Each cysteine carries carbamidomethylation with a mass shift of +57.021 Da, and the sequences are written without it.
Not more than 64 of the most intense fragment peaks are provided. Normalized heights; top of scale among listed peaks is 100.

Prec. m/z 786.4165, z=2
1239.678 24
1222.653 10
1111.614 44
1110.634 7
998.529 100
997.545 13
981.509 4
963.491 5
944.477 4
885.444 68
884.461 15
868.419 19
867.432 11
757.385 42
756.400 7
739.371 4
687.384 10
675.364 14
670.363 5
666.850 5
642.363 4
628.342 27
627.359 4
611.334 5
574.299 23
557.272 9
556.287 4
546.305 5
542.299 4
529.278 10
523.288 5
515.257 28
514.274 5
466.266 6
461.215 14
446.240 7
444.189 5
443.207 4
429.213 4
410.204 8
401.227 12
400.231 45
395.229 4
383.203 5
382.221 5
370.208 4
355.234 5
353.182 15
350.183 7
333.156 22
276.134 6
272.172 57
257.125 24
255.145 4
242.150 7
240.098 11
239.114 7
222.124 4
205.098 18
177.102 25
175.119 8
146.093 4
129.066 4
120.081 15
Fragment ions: {"immonium F": 120.081, "y1": 175.119, "a2": 177.102, "b2": 205.098, "internal QL": 242.150, "y2-NH3": 255.145, "internal QQ": 257.125, "y2": 272.172, "internal FQ": 276.134, "b3": 333.156, "internal QLL": 355.234, "internal QQL": 370.208, "y3-H2O": 382.221, "y3-NH3": 383.203, "y3": 400.231, "b4-H2O": 443.207, "b4-NH3": 444.189, "b4": 461.215, "y4": 515.257, "a5": 546.305, "b5-H2O": 556.287, "b5-NH3": 557.272, "b5": 574.299, "y10-H2O^2+": 611.334, "y5": 628.342, "b6-NH3": 670.363, "y11-H2O^2+": 675.364, "b6": 687.384, "y6-H2O": 739.371, "y6": 757.385, "y7-H2O": 867.432, "y7-NH3": 868.419, "y7": 885.444, "b8": 944.477, "y8-NH3": 981.509, "y8": 998.529, "y9": 1111.614, "y10-NH3": 1222.653, "y10": 1239.678}
Ranked matches: {"GFQQLLQELN(deam)QPR": 0.99}
Modified residues: deamidation on N10 | Calculated mass: 1570.8104 Da | Explained intensity: 81% | Backbone bonds with an ion: 11 of 12 | Organism: Homo sapiens | Observed mass: 1570.818 Da

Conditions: Derived from Homo sapiens. Digestion: trypsin. Method used for fragmentation: HCD.